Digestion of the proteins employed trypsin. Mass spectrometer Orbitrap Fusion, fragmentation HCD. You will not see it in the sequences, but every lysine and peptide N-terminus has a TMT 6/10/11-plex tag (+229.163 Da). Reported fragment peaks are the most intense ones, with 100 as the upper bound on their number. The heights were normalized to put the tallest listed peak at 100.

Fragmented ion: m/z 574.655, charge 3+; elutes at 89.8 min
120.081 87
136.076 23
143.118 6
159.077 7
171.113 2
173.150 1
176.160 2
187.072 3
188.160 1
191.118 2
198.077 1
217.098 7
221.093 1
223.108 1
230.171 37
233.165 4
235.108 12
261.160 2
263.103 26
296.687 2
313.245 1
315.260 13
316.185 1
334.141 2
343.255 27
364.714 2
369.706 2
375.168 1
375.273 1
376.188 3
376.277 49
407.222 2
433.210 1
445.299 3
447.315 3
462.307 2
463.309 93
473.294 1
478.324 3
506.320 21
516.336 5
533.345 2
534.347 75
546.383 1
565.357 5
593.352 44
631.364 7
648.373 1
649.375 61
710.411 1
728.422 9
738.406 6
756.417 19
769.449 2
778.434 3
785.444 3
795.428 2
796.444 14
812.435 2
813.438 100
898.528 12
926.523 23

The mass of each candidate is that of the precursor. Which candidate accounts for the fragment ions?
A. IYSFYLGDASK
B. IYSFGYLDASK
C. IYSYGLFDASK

Best fit: C
Number of matched b and y ions: 7 for A, 7 for B and 11 for C.

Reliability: 0.99
Peak annotations: 120.081 -> immonium F | 136.076 -> immonium Y | 143.118 -> internal GL-CO | 159.077 -> internal AS | 171.113 -> internal GL | 187.072 -> internal DA | 221.093 -> internal YG | 230.171 -> intact tag | 233.165 -> internal LF-CO | 235.108 -> internal FD-CO | 261.160 -> internal LF | 263.103 -> internal FD | 315.260 -> a1 | 316.185 -> y4-H2O 2+ | 334.141 -> internal FDA | 343.255 -> b1 | 376.188 -> internal LFD | 376.277 -> y1 | 433.210 -> internal GLFD | 445.299 -> y2-H2O | 463.309 -> y2 | 478.324 -> a2 | 506.320 -> b2 | 516.336 -> y3-H2O | 534.347 -> y3 | 565.357 -> a3 | 593.352 -> b3 | 631.364 -> y4-H2O | 649.375 -> y4 | 728.422 -> a4 | 738.406 -> b4-H2O | 756.417 -> b4 | 778.434 -> y5-H2O | 785.444 -> a5 | 795.428 -> b5-H2O | 796.444 -> y5 | 813.438 -> b5 | 898.528 -> a6 | 926.523 -> b6